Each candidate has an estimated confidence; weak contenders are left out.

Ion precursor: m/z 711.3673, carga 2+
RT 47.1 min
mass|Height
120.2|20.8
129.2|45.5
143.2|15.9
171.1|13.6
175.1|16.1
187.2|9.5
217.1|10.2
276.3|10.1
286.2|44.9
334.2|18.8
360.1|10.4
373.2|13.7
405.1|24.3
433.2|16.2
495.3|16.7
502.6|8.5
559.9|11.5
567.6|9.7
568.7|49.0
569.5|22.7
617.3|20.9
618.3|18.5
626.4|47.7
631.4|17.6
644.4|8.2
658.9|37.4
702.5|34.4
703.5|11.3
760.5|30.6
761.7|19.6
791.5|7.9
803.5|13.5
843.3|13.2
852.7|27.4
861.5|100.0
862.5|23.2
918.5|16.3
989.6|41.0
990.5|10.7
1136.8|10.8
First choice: GLDFKTEEEVVR (99%)
Molecular formula: C62H100N16O22 | Calculated monoisotopic mass: 1420.7198 Da | Precursor error: +0.2 ppm | Intensity explained: 65% | From protein: Elongation factor G (fusA, A9W4P8) | Location: 290-301 | Precursor neutral mass: 1420.720 Da | Residues the ladder does not order: G1-L2
Interpreted peaks:
y1 175.1
y3 373.2
y5 631.4
y6 760.5
y7 861.5
y8 989.6
y8++ 495.3
y9++ 568.7
y10++ 626.4
b2 171.1
b3 286.2
b4 433.2
b7 791.5
y9-H2O++ 559.9
y10-H2O++ 617.3
b6-H2O 644.4
a2 143.2
precursor-H2O++ 702.5
imm. F 120.2
y6 iso1 761.7
y7 iso1 862.5
y8 iso1 990.5

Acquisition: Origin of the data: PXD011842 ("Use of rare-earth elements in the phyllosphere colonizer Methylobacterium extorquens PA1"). The sample derives from Methylorubrum extorquens PA1. Sample details: strain: PA1; material: bacterial cells. Proteolytic enzyme: trypsin. The peptide ions were fragmented by HCD; the mass spectrometer was Orbitrap Fusion. Fragment tolerance: 0.5 m/z.